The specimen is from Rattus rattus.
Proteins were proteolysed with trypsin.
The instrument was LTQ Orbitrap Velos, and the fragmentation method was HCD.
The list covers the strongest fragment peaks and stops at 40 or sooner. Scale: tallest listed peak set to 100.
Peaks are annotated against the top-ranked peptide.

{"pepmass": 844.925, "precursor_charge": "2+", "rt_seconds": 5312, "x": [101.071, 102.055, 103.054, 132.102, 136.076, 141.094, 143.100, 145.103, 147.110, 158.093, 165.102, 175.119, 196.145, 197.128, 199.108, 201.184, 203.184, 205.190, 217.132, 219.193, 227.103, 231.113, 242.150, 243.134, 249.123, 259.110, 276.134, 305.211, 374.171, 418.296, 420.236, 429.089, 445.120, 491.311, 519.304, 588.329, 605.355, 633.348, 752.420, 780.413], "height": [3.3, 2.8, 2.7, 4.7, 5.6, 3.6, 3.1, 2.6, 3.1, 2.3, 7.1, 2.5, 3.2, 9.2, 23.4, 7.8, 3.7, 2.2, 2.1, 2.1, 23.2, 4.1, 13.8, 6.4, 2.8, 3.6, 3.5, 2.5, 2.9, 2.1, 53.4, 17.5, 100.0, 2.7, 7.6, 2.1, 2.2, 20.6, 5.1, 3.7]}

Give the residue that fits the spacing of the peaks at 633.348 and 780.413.
Measured gap 147.065 versus residue mass 147.068: a match to phenylalanine (F).

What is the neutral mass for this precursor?
1687.835 Da, where the mass equals 2 times (m/z − 1.00728).

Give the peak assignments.
y1 +L at 132.10, b1 +(+304.21)-D at 420.24, b2 +V at 519.30, b3 +N at 633.35, b4 +F at 780.41, y2-H2O at 242.15, y2-NH3 at 243.13, a2 at 491.31, a3 at 605.36, a4 at 752.42, int EFP at 374.17, immonium Q at 101.07, immonium E at 102.06, intact tag at 305.21

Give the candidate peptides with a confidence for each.
(+304.21)-DVNFEFPEFQL (99%)

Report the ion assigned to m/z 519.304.
Ion: b2. m/z: 519.304. Corresponds to the first 2 residues (DV), charge 1+.

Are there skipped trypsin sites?
Zero.

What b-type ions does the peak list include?
b1, b2, b3 and b4.

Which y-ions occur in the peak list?
y1.